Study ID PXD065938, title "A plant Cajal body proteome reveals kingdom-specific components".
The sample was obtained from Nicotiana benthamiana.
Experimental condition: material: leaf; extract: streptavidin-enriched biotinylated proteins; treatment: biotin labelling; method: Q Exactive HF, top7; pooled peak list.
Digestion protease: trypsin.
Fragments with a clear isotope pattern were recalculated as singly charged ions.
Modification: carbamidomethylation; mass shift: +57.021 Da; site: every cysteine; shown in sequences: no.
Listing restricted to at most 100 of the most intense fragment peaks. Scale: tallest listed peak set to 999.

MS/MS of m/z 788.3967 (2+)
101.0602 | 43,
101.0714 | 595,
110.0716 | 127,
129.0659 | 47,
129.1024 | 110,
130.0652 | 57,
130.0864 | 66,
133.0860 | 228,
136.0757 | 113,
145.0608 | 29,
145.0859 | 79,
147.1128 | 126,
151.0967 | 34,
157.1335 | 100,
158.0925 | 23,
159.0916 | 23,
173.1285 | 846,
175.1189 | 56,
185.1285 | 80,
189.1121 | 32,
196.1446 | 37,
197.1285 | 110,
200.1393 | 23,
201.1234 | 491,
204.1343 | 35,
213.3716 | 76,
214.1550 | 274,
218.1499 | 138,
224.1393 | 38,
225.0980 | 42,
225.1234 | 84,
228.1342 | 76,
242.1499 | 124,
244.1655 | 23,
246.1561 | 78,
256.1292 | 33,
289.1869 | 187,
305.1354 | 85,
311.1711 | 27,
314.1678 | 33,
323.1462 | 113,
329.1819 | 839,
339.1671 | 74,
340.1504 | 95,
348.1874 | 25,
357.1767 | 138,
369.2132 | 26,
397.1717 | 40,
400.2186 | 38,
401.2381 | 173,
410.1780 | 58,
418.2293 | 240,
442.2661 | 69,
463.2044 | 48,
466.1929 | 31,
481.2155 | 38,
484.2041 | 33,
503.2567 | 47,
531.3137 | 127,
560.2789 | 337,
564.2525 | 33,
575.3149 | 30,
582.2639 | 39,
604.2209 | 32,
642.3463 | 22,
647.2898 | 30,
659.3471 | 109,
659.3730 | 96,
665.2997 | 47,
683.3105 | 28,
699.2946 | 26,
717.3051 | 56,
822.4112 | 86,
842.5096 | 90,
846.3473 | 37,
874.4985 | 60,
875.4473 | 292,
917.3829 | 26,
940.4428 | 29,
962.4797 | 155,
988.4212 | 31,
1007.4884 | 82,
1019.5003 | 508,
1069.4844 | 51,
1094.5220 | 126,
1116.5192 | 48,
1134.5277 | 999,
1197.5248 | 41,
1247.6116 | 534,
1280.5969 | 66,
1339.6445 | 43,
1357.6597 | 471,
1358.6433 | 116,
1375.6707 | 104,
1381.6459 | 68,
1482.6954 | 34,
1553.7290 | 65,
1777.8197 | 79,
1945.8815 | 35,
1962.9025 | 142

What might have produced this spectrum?
TVQIDGSSEQIEAAK (prob. 0.99)

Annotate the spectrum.
1134.5277 is y11, 173.1285 is a2, 329.1819 is b3, 101.0714 is Q immonium, 1247.6116 is y12, 1019.5003 is y10, 201.1234 is b2, 1357.6597 is y13-18, 875.4473 is y8, 214.1550 is int QI-28, 418.2293 is y4, 289.1869 is y3, 962.4797 is y9, 357.1767 is int QID, 218.1499 is y2, 531.3137 is y5, 147.1128 is y1, 242.1499 is int QI, 1358.6433 is b13, 129.1024 is y1-18, 1375.6707 is y13, 659.3730 is y6, 228.1342 is int VQ, 442.2661 is b4, 130.0864 is y1-17, 1116.5192 is y11-18, 400.2186 is y4-18, 145.0608 is int GS, 311.1711 is b3-18, 200.1393 is y2-18, 642.3463 is y6-17

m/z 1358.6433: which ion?
m/z 1358.6433 is due to b13, that is, the first 13 residues (TVQIDGSSEQIEA), charge 1+.